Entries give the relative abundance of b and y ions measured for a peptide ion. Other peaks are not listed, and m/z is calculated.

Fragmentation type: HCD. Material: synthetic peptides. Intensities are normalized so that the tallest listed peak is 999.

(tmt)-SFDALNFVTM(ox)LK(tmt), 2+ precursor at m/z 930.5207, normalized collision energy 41
317.202 250 b1
376.276 310 y1
464.271 100 b2
489.360 160 y2
579.298 999 b3
636.395 10 y3
650.335 450 b4
737.443 20 y4
763.419 280 b5
877.462 450 b6
1024.530 240 b7
1123.599 100 b8
1224.646 40 b9

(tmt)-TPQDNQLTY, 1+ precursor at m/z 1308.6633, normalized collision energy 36
283.129 20 y2
331.218 999 b1
556.329 180 b3
671.356 979 b4
785.399 390 b5
913.458 490 b6
978.453 50 y8
1026.542 120 b7
1127.589 50 b8

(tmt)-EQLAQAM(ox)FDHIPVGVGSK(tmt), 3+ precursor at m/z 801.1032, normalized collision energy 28
376.276 17 y1
436.774 52 y7^2+
463.308 17 y2
493.316 17 y8^2+
520.329 69 y3
619.398 34 y4
671.393 17 b4
676.419 86 y5
708.843 586 b10^2+
765.385 448 b11^2+
775.488 34 y6
799.451 34 b5
801.929 103 y13^2+
863.445 17 b13^2+
870.488 34 b6
872.540 999 y7
985.624 34 y8
1279.619 52 b9

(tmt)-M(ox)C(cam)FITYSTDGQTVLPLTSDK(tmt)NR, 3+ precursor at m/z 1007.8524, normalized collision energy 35
175.119 100 y1
289.162 20 y2
323.714 200 y3^2+
377.206 30 b1
475.267 20 y6^2+
537.236 30 b2
580.335 310 y8^2+
636.877 120 y9^2+
646.420 140 y3
684.305 80 b3
686.411 30 y10^2+
736.935 50 y11^2+
761.447 40 y4
797.389 160 b4
829.475 160 y13^2+
848.479 50 y5
886.989 20 y14^2+
898.436 140 b5
949.526 80 y6
1061.500 130 b6
1062.610 80 y7
1113.084 20 y18^2+
1148.532 70 b7
1159.663 999 y8
1169.626 20 y19^2+
1249.579 20 b8
1272.747 250 y9
1364.606 70 b9
1371.816 80 y10
1421.628 30 b10
1472.863 50 y11

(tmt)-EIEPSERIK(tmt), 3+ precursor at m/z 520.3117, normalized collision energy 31
245.184 10 y2^2+
323.234 170 y3^2+
359.213 70 b1
376.276 170 y1
387.755 20 y4^2+
472.297 70 b2
479.798 999 y6^2+
489.360 100 y2
535.788 80 b7^2+
544.319 20 y7^2+
592.330 20 b8^2+
600.861 50 y8^2+
601.339 400 b3
785.424 20 b5
914.467 30 b6

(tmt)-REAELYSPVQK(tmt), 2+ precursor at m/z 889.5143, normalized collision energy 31
376.276 999 y1
386.271 350 b1
504.334 490 y2
515.314 190 b2
637.851 100 b9^2+
700.456 699 y4
701.880 140 b10^2+
715.394 649 b4
787.488 490 y5
828.478 170 b5
950.551 240 y6
991.541 270 b6
1063.635 440 y7
1078.573 280 b7
1263.715 250 y9
1274.694 310 b9
1392.757 220 y10
1402.753 460 b10

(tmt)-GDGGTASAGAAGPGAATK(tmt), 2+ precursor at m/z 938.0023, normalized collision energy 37
287.192 230 b1
376.276 909 y1
402.219 979 b2
459.240 200 b3
477.323 759 y2
516.262 170 b4
548.361 549 y3
617.309 559 b5
619.398 240 y4
676.419 150 y5
688.346 659 b6
773.472 999 y6
775.378 480 b7
830.493 969 y7
846.415 390 b8
901.530 509 y8
903.437 380 b9
972.568 120 y9
974.474 629 b10
1029.589 370 y10
1045.511 440 b11
1100.626 150 y11
1102.533 390 b12
1187.658 120 y12

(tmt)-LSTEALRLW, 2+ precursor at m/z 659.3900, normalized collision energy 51
205.097 220 y1
318.181 50 y2
343.254 360 b1
430.286 260 b2
474.282 50 y3
531.334 350 b3
587.366 40 y4
658.404 100 y5
660.377 999 b4
731.414 380 b5
844.498 80 b6

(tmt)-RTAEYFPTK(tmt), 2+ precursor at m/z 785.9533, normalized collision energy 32
376.276 619 y1
386.271 440 b1
499.269 80 b6^2+
574.376 999 y3
687.399 539 b4
721.445 340 y4
850.462 220 b5
884.508 360 y5
997.530 340 b6
1084.588 110 y7
1185.635 310 y8
1195.631 190 b8

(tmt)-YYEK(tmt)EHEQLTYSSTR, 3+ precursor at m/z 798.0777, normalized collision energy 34
175.119 999 y1
276.167 80 y2
393.234 466 b1
450.231 160 y4
556.297 160 b2
586.324 386 b5^2+
613.294 186 y5
654.853 280 b6^2+
685.339 346 b3
714.342 240 y6
719.374 506 b7^2+
783.404 386 b8^2+
827.426 200 y7
839.946 93 b9^2+
854.447 146 y12^2+
955.484 373 y8
1000.500 133 y14^2+
1084.527 293 y9
1109.557 146 b14^2+
1171.640 93 b5
1221.586 373 y10
1350.628 133 y11